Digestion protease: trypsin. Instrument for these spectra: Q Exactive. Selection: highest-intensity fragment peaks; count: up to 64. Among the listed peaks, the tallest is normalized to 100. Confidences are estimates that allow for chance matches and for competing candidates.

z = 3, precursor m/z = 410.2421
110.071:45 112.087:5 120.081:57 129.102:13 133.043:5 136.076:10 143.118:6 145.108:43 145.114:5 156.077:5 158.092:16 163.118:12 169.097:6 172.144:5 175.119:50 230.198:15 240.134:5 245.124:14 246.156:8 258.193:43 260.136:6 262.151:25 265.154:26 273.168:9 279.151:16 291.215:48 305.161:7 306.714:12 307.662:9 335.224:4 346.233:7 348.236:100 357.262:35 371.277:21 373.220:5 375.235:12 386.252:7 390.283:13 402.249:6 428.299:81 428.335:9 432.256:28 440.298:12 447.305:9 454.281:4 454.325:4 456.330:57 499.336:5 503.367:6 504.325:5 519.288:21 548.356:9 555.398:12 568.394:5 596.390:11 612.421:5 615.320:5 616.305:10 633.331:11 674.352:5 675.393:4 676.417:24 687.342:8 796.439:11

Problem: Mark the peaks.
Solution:
y1: 175.119
y2: 262.151
y3: 375.235
y4: 432.256
y5: 519.288
y6: 633.331
b1: 258.193
b2: 371.277
b3: 428.299
b5: 596.390
y1-NH3: 158.092
y2-NH3: 245.124
y6-H2O: 615.320
y6-NH3: 616.305
y7-NH3: 687.342
a1: 230.198
a5: 568.394
imm R-NH3: 112.087
whole tag: 145.108

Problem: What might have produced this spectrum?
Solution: (itraq4)-LLGPANSGLSR (99%)

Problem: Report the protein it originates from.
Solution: Nucleoside diphosphate kinase homolog 7 (Nme7, Q9QXL8), residues 194 to 204.

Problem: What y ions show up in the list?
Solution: y1, y2, y3, y4, y5 and y6.

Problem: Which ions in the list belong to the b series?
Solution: b1, b2, b3 and b5.